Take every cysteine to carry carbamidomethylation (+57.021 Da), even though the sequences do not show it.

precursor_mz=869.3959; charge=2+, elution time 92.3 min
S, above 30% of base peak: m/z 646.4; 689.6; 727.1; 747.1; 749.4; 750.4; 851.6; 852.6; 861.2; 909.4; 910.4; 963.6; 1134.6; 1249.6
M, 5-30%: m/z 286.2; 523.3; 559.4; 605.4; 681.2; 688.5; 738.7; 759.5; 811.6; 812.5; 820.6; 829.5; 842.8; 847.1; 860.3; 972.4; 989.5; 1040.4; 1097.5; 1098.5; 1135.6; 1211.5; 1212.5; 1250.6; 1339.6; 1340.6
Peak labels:
y4: 523.3
y6 +PE: 749.4
y7 +C: 909.4
y8 +M: 1040.4
y9 +G: 1097.5
y10 +N: 1211.5
y11 +Q: 1339.6
y12^2 +I: 727.1
b2 +VW: 286.2
b7: 829.5
b8 +C: 989.5
b6-NH3: 681.2
b8-NH3: 972.4
precursor-H2O^2: 860.3
y6 iso1: 750.4
y7 iso1: 910.4
y9 iso1: 1098.5
y10 iso1: 1212.5
y11 iso1: 1340.6
Proposed sequence: VWIQNGMCPEFNSR
Est. probability: 0.99
Other contenders: none in contention
Bond coverage: 8 of 13
Measured neutral mass: 1736.777 Da
Order taken from the database: V1-W2, P9-E10, F11-R14

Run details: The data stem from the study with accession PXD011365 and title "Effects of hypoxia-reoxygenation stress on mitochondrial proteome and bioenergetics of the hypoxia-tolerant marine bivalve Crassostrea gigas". The biological material was derived from Magallana gigas. Sample details: material: gill mitochondria; extract: phosphoprotein-enriched mitochondrial proteins. The protease used was trypsin. These are CID spectra. Fragment m/z values are accurate only to about 0.5.